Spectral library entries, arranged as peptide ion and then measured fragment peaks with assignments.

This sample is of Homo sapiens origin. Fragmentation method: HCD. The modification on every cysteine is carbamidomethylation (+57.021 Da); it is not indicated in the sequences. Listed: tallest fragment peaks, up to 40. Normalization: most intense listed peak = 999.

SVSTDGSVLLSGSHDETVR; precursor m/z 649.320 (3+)
[159.112]=999 (a2);
[171.076]=57 (int(ST-H2O));
[175.118]=122 (y1);
[187.107]=298 (b2);
[189.086]=51 (int(ST));
[199.180]=66 (int(LL-CO));
[226.118]=61;
[227.175]=68 (int(LL));
[242.148]=53;
[253.073]=61;
[281.069]=166;
[341.143]=49;
[355.233]=107;
[375.233]=51 (y3);
[380.137]=53;
[494.232]=74;
[504.277]=99 (y4);
[511.214]=88;
[529.218]=60;
[550.771]=94 (y10²⁺);
[576.289]=49;
[607.311]=111 (y11²⁺);
[619.302]=62 (y5);
[624.299]=54;
[632.339]=51;
[642.308]=54;
[651.353]=105;
[728.872]=80 (y14²⁺);
[734.347]=97;
[735.350]=101;
[756.362]=76 (y6);
[786.383]=79 (y15²⁺);
[786.882]=84 (y15²⁺+i);
[790.424]=66;
[880.425]=180 (y17²⁺);
[900.413]=240 (y8);
[918.478]=79;
[987.446]=522 (y9);
[1100.529]=363 (y10);
[1213.615]=267 (y11)
Confidence in the match: 99%

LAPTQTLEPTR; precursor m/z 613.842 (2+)
[129.102]=54;
[130.087]=53;
[147.113]=73;
[157.134]=130 (a2);
[171.113]=153 (int(PT-CO));
[185.128]=82 (b2);
[199.108]=192 (int(PT));
[230.113]=57 (int(TQ));
[309.156]=155 (int(PTQ-H2O));
[327.167]=85 (int(PTQ));
[343.233]=46;
[356.193]=48 (y3-NH3);
[373.219]=357 (y3);
[413.724]=80 (y7-H2O²⁺);
[428.214]=72 (int(PTQT));
[464.250]=59 (y8-H2O²⁺);
[502.261]=245 (y4);
[512.774]=223 (y9-H2O²⁺);
[521.780]=999 (y9²⁺);
[535.809]=69;
[548.962]=180;
[549.296]=173;
[549.632]=45;
[554.967]=100;
[555.301]=50;
[557.299]=92 (y10²⁺);
[581.622]=284;
[581.956]=199;
[582.291]=52;
[587.626]=42;
[641.847]=48;
[651.827]=60;
[700.817]=46;
[716.394]=582 (y6);
[826.435]=61 (y7-H2O);
[827.426]=85 (y7-NH3);
[844.451]=464 (y7);
[945.498]=362 (y8);
[955.483]=133;
[1042.553]=369 (y9)
Confidence in the match: 99%

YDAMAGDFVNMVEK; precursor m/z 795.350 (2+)
[120.080]=50 (immonium F);
[127.086]=26;
[129.102]=73 (y1-H2O);
[136.075]=340 (immonium Y);
[147.112]=52 (y1);
[175.089]=104 (int(AM-CO));
[185.164]=26;
[203.084]=110 (int(AM));
[233.091]=90;
[251.102]=166 (a2);
[258.145]=83 (y2-H2O);
[276.154]=82 (y2);
[279.097]=776 (b2);
[318.111]=101 (int(DAM));
[345.156]=43 (int(VNM));
[350.133]=999 (b3);
[371.191]=41;
[375.223]=86 (y3);
[376.148]=70;
[387.164]=95;
[389.147]=117 (int(DAMA));
[405.175]=103;
[421.168]=59;
[476.214]=56 (int(DFVN));
[481.172]=58 (b4);
[506.265]=91 (y4);
[620.303]=212 (y5);
[664.273]=48;
[719.375]=119 (y6);
[735.312]=47;
[801.361]=32;
[834.379]=42;
[866.444]=153 (y7);
[876.443]=75;
[981.465]=102 (y8);
[1038.489]=762 (y9);
[1109.526]=692 (y10);
[1240.565]=162 (y11);
[1311.615]=93 (y12);
[1426.634]=52 (y13)
Confidence in the match: 99%

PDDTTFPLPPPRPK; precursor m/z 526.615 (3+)
[115.050]=58;
[120.081]=206 (immonium F);
[126.055]=53;
[129.102]=75 (y1-H2O);
[157.061]=137;
[175.071]=71;
[183.149]=130 (int(PL-CO));
[195.113]=52 (int(PP));
[203.066]=79;
[211.071]=46;
[211.144]=52 (int(PL));
[213.087]=49 (b2);
[226.155]=113 (y2-H2O);
[254.161]=81 (int(PR));
[282.108]=48;
[282.169]=52;
[297.690]=189 (y5²⁺);
[326.098]=51;
[328.114]=128 (b3);
[339.239]=59;
[346.216]=345 (y6²⁺);
[351.213]=65 (int(PPR));
[369.224]=70;
[411.151]=88 (b4-H2O);
[429.163]=42 (b4);
[448.266]=80 (int(PPPR));
[466.279]=81;
[492.173]=133;
[494.186]=52;
[497.319]=315 (y4);
[510.183]=73;
[512.198]=67 (b5-H2O);
[563.330]=139;
[594.372]=469 (y5);
[641.255]=55;
[657.252]=43;
[659.266]=128 (b6-H2O);
[677.277]=167 (b6);
[691.424]=999 (y6);
[901.559]=60 (y8)
Confidence in the match: 99%

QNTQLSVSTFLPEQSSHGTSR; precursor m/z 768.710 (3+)
[120.081]=154 (immonium F);
[199.108]=26 (int(PE-CO));
[226.082]=40 (b2-NH3);
[227.102]=32 (int(PE));
[230.114]=38 (int(TQ));
[232.061]=30;
[243.109]=68 (b2);
[309.118]=28;
[318.143]=87 (int(STF-H2O));
[326.146]=68 (b3-H2O);
[327.129]=78 (b3-NH3);
[336.155]=32 (int(STF));
[344.156]=33 (b3);
[355.160]=25 (int(PEQ));
[420.220]=82 (y4);
[420.712]=28;
[437.179]=147;
[438.165]=32;
[454.208]=26 (b4-H2O);
[455.188]=132 (b4-NH3);
[486.233]=25;
[504.246]=62;
[525.238]=26;
[543.251]=387 (y10²⁺);
[568.272]=71 (b5-NH3);
[599.793]=108 (y11²⁺);
[644.313]=33 (y6);
[731.340]=119 (y7);
[753.386]=24 (b7-H2O);
[762.707]=69 (prec-H2O³⁺);
[775.378]=26;
[859.397]=72 (y8);
[860.420]=158 (y16²⁺);
[916.955]=80 (y17²⁺);
[988.441]=35 (y9);
[1085.498]=999 (y10);
[1198.583]=107 (y11);
[1201.623]=28 (b11-H2O);
[1345.664]=37 (y12);
[1995.339]=28
Confidence in the match: 99%

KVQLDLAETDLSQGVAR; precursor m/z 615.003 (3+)
[102.056]=159 (immonium E);
[110.072]=160;
[120.081]=163;
[129.103]=356;
[130.087]=124;
[136.076]=96;
[147.113]=186;
[157.134]=120;
[173.129]=178 (int(LS-CO));
[175.119]=256 (y1);
[199.181]=535;
[201.124]=175 (int(LS));
[204.135]=245;
[217.082]=128 (int(TD));
[227.176]=181;
[244.166]=285;
[246.157]=153 (y2);
[298.176]=128;
[402.247]=558 (y4);
[487.201]=115;
[487.700]=155;
[530.305]=377 (y5);
[584.342]=186 (b5);
[593.260]=96;
[593.763]=268;
[617.337]=999 (y6);
[656.411]=125;
[697.426]=297 (b6);
[730.422]=329 (y7);
[768.463]=319 (b7);
[808.405]=222;
[821.463]=255;
[845.450]=263 (y8);
[897.505]=195 (b8);
[946.497]=186 (y9);
[1049.475]=129;
[1050.479]=144;
[1113.581]=300 (b10);
[1186.533]=101;
[1187.540]=115
Confidence in the match: 99%